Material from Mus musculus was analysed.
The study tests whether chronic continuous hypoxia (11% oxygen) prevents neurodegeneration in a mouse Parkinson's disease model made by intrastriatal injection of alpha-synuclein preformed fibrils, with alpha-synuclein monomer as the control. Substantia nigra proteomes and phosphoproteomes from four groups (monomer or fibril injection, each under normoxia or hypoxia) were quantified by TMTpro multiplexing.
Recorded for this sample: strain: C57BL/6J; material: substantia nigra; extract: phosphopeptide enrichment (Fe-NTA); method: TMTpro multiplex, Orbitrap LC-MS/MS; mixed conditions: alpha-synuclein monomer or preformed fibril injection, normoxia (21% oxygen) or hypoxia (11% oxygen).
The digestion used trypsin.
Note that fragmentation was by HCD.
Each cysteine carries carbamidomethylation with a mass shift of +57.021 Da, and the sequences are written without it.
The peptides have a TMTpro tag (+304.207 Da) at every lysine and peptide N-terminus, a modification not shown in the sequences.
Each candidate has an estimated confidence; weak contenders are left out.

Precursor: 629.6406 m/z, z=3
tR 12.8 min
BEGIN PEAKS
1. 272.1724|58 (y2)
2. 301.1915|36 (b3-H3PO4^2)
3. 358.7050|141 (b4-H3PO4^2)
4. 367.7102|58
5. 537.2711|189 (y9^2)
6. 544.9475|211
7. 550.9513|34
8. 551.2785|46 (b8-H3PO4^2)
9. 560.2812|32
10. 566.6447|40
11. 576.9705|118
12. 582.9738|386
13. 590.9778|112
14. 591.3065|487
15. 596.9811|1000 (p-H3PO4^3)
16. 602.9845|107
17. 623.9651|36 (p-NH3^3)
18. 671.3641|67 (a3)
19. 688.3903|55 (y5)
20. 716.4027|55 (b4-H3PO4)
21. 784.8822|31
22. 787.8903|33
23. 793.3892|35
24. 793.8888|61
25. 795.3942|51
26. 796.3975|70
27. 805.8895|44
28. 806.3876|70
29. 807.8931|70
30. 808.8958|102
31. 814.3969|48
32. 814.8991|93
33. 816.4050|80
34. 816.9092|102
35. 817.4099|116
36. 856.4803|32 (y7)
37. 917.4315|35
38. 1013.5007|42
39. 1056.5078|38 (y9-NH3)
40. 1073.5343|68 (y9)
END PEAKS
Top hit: RAS[+79.9663]DCGPAPYRPR
Probability: 0.90
Also possible: none
PTMs: phosphorylation on S3; Share of listed intensity explained: 41%; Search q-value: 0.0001; Protein match: SH2 domain-containing protein 5 (Sh2d5, Q8JZW5); Location: 10-22